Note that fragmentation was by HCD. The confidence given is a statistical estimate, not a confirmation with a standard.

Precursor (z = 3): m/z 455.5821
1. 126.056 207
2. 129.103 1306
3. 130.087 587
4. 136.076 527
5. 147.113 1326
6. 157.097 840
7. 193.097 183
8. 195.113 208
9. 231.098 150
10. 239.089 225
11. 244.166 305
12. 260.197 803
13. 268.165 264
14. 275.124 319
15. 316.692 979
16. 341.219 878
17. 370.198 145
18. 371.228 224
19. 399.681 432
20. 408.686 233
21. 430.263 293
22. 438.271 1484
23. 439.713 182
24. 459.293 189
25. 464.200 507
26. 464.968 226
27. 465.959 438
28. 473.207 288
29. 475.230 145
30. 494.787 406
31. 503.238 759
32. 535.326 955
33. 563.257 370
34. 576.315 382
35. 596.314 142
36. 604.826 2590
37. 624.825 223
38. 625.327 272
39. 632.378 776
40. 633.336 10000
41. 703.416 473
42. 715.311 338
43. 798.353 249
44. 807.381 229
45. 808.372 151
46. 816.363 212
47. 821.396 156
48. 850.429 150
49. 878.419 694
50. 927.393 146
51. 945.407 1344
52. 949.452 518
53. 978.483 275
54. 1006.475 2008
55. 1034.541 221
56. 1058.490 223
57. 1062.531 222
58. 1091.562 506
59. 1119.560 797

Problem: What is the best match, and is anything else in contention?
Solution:
* VGGYERPFAQIK (99%)

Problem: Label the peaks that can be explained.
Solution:
ion	m/z
y(11)++	633.34
y(10)++	604.83
y(1)	147.11
a(2)	129.10
b(2)	157.10
y(2)	260.20
y(1)-NH3	130.09
imm. Y	136.08
y(6)	703.42
y(8)++	494.79
y(9)++	576.32
y(7)++	430.26
y(11)-NH3++ M+1	625.33
y(3)-NH3	371.23
y(11)-NH3++	624.83
y(4)	459.29
y(10)-NH3++	596.31

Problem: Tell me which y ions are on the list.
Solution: y1, y2, y4, y6, y7, y8, y9, y10 and y11.